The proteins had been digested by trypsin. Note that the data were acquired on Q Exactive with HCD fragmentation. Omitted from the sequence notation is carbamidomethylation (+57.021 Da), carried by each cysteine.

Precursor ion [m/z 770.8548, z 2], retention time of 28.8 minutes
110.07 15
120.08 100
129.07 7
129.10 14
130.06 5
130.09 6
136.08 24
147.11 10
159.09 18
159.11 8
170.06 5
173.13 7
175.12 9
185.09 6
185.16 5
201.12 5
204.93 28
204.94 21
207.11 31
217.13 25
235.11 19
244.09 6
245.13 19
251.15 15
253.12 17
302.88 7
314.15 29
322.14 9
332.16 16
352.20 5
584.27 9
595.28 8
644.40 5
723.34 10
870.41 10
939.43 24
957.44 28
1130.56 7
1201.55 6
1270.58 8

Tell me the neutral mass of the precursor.
Evaluating 2 × (m/z − 1.00728) gives 1539.695 Da.

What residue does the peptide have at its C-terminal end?
Serine (S)

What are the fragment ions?
253.12 -> y2+ +FS; 584.27 -> y5+ +PFS; 251.15 -> b2+ +LH; 352.20 -> b3+ +T; 595.28 -> b5+ +QD; 723.34 -> b6+ +Q; 870.41 -> b7+ +F; 957.44 -> b8+ +S; 1201.55 -> b10+ +PF; 235.11 -> y2-H2O+; 322.14 -> y3-H2O+; 939.43 -> b8-H2O+; 1270.58 -> b11-H2O+; 185.09 -> internal SP; 217.13 -> internal PF-CO; 244.09 -> internal QD; 245.13 -> internal PF; 314.15 -> internal FSP-H2O; 332.16 -> internal FSP; 110.07 -> imm(H); 120.08 -> imm(F)

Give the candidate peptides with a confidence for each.
LHTQDQFSPFSFS (high, 99%)

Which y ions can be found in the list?
y2 and y5.

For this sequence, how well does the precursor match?
The mass error is -2.8 ppm, as the calculated m/z is 770.8570.

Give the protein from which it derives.
Methylcrotonoyl-CoA carboxylase subunit alpha, mitochondrial (Mccc1, Q99MR8), residues 524 to 536.